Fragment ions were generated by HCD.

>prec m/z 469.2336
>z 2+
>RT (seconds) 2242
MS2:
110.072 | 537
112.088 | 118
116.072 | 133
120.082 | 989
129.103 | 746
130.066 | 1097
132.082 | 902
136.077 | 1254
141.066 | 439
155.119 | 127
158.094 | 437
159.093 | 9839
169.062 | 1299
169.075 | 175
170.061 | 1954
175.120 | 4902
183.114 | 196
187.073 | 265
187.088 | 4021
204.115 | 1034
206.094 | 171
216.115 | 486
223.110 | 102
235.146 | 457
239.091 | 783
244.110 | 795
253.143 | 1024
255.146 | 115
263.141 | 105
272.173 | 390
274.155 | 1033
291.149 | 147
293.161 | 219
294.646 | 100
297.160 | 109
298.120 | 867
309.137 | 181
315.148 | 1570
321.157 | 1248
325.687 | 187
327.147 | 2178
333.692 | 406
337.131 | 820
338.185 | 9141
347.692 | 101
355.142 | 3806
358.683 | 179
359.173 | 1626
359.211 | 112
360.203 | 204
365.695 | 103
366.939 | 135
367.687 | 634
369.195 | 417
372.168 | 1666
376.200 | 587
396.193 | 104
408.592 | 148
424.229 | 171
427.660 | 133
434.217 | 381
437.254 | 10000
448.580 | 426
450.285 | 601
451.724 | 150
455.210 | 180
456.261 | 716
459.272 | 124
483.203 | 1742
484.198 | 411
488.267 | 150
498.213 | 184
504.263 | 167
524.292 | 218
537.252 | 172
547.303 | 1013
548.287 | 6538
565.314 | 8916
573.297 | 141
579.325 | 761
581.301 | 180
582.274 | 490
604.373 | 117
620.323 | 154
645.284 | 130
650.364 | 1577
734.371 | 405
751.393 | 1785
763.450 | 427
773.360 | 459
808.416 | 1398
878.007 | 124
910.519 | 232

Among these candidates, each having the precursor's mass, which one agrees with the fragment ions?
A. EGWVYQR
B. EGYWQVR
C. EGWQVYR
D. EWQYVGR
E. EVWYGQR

The answer is EGWQVYR, option C.

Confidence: almost certain
Fragment assignments: 112.09: immonium R-NH3, 136.08: immonium Y, 158.09: y1-NH3, 159.09: immonium W, 169.06: b2-H2O, 175.12: y1, 187.07: b2, 216.12: internal GW-CO, 235.15: internal VY-CO, 244.11: internal GW, 263.14: internal VY, 315.15: internal WQ, 321.16: y2-NH3, 338.19: y2, 355.14: b3-H2O, 367.69: y5-NH3++, 372.17: internal GWQ, 376.20: y5++, 437.25: y3, 483.20: b4-H2O, 547.30: y4-H2O, 548.29: y4-NH3, 565.31: y4, 582.27: b5-H2O, 734.37: y5-NH3, 751.39: y5, 808.42: y6